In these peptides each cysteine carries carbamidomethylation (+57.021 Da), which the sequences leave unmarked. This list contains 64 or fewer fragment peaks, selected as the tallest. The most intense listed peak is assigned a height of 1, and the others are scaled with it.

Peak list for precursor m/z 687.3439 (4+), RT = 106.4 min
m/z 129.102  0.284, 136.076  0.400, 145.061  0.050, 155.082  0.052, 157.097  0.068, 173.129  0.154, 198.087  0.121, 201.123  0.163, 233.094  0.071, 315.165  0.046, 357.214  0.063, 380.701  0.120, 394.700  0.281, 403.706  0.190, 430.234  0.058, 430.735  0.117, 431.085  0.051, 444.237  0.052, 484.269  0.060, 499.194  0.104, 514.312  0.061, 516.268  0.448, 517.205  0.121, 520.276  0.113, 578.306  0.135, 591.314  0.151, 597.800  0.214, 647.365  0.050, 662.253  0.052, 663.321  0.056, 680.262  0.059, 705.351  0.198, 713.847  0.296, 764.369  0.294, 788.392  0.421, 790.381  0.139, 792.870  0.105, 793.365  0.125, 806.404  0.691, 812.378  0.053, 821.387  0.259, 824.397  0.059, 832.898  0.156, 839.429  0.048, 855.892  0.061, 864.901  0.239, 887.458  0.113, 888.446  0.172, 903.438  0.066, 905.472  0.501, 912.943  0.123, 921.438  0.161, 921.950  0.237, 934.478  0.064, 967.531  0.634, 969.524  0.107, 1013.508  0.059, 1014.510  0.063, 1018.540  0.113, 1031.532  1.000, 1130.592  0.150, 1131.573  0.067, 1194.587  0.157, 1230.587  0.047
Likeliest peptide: KDLYANTVLSGGTTMYPGIADRM[Oxidation]QK (confidence 0.99)
Monoisotopic mass: 2745.3466 Da
Error: -0.0 ppm
Intensity explained: 82%
Residues the ladder does not order: K1-L3, G12-T13, G18-I19, A20-D21, R22-K25
Interpreted peaks: 578.306 (y_4); 764.369 (y_6); 934.478 (y_8); 1031.532 (y_9); 516.268 (y_9^2); 1194.587 (y_10); 597.800 (y_10^2); 663.321 (y_11^2); 713.847 (y_12^2); 792.870 (y_14^2); 821.387 (y_15^2); 864.901 (y_16^2); 921.438 (y_17^2); 357.214 (b_3); 520.276 (b_4); 591.314 (b_5); 705.351 (b_6); 806.404 (b_7); 403.706 (b_7^2); 905.472 (b_8); 129.102 (y_1-H2O); 514.312 (y_4-CH4SO); 967.531 (y_9-CH4SO); 1013.508 (y_9-H2O); 1014.510 (y_9-NH3); 484.269 (y_9-CH4SO^2); 1130.592 (y_10-CH4SO); 812.378 (y_15-H2O^2); 855.892 (y_16-H2O^2); 912.943 (y_17-NH3^2); 788.392 (b_7-H2O); 394.700 (b_7-H2O^2); 887.458 (b_8-H2O); 888.446 (b_8-NH3); 444.237 (b_8-H2O^2); 145.061 (int(SG)); 155.082 (int(PG)); 173.129 (int(TV-CO)); 201.123 (int(TV)); 233.094 (int(TM)); 315.165 (int(NTV)); 136.076 (immonium Y); 793.365 (y_14^2+i)

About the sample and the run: The sample derives from Homo sapiens. Recorded for this sample: material: peripheral blood mononuclear cells; treatment: inflammatory stimulation plus dexamethasone; extract: nuclear proteins; method: Q Exactive LC-MS/MS. The proteins were cleaved with trypsin. These are HCD spectra.